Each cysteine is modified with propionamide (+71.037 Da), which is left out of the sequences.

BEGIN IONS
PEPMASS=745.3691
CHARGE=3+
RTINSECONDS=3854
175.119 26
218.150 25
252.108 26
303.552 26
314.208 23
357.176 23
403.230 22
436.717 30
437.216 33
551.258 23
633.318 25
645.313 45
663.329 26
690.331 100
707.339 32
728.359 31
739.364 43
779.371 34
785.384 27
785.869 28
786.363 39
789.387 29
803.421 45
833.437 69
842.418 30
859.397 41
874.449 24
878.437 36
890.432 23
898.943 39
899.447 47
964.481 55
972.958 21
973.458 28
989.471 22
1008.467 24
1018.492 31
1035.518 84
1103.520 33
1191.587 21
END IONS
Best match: NHPEPTLTQLNDALGGNLCR
Assignment confidence: 99%
Other possibilities: none in contention
PTMs: only the fixed ones | Molecular formula: C93H152N30O32S | Monoisotopic mass: 2233.0910 Da | Precursor mass error: -2.5 ppm | Bonds covered: 11 of 19 | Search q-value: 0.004 | Precursor neutral mass: 2233.085 Da
Interpreted peaks: 690.331 y6 | 803.421 y7 | 739.364 prec-H2O^3 | 1103.520 y10 | 437.216 b8-H2O^2 M+1 | 707.339 b13-H2O^2 | 1018.492 b9 | 436.717 b8-H2O^2 | 789.387 b7 | 252.108 b2 | 175.119 y1 | 633.318 y5 | 874.449 y8 | 890.432 b8 | 989.471 y9
Apparently also in the isolation window: ADIGVAMGIAGSDVSK, charge 2, m/z 745.88; its peaks: 357.176 b4 | 663.329 y7 | 833.437 y9 | 1035.518 y11

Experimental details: Origin (species): Bos taurus. Proteolysis was carried out with trypsin. The mass spectrometer was Q Exactive HF.